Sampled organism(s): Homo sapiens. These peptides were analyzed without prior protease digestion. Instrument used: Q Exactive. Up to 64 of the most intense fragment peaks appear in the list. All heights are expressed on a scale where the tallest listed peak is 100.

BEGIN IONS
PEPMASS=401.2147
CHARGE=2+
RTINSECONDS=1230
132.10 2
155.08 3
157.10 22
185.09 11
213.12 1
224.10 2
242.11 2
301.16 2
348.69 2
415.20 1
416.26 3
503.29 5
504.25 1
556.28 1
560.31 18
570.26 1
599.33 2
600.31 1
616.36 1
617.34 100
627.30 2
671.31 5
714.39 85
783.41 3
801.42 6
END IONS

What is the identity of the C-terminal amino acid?
Leucine or isoleucine (L/I).

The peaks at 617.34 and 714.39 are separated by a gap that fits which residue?
A residue mass of 97.05, that of proline (P), matches the observed gap of 97.05.

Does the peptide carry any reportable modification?
No.

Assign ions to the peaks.
132.10 -> y1 +L | 416.26 -> y4 +GRA | 503.29 -> y5 +S | 560.31 -> y6 +G | 617.34 -> y7 +G | 714.39 -> y8 +P | 185.09 -> b2 +SP | 242.11 -> b3 +G | 599.33 -> y7-H2O | 600.31 -> y7-NH3 | 348.69 -> y8-H2O²⁺ | 224.10 -> b3-H2O | 157.10 -> a2 | 801.42 -> prec | 155.08 -> int PG

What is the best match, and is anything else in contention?
SPGGSGRAL (0.98)

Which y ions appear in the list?
y1, y4, y5, y6, y7 and y8.

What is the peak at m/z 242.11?
That peak, m/z 242.11, is b3: the first 3 residues (SPG), charge 1+.

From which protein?
Spindlin interactor and repressor of chromatin-binding protein (SPINDOC, Q9BUA3), residues 82 to 90.

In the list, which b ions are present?
b2 and b3.